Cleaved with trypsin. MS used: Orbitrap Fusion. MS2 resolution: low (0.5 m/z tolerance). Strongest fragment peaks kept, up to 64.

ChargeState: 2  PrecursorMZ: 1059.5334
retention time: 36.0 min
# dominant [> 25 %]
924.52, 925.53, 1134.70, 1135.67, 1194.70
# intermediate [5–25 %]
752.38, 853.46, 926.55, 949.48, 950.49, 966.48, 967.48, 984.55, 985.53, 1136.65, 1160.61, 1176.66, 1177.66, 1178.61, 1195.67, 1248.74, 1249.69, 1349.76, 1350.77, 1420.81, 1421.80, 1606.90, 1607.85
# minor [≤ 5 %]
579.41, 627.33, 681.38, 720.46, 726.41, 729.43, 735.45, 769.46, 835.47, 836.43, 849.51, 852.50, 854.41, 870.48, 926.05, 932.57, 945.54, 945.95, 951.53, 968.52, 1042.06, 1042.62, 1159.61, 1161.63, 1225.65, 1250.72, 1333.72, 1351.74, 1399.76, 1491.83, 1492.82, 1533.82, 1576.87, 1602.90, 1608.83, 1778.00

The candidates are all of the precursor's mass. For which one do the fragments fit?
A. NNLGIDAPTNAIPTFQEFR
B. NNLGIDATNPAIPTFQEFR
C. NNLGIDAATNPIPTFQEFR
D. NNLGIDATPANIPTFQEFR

The answer is C.

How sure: secure, 99%
Fragment matches: 579.41 y4, 726.41 y5, 924.52 y7, 1134.70 y9, 1248.74 y10, 1349.76 y11, 1420.81 y12, 1491.83 y13, 1606.90 y14, 945.54 y17^2, 627.33 b6, 769.46 b8, 870.48 b9, 984.55 b10, 1194.70 b12, 681.38 b7-NH3, 752.38 b8-NH3, 852.50 b9-H2O, 853.46 b9-NH3, 966.48 b10-H2O, 967.48 b10-NH3, 1176.66 b12-H2O, 1177.66 b12-NH3, 854.41 b9-NH3 isotope, 925.53 y7 isotope, 968.52 b10-NH3 isotope, 985.53 b10 isotope, 1135.67 y9 isotope, 1178.61 b12-NH3 isotope, 1195.67 b12 isotope, 1249.69 y10 isotope, 1350.77 y11 isotope, 1421.80 y12 isotope, 1492.82 y13 isotope, 1607.85 y14 isotope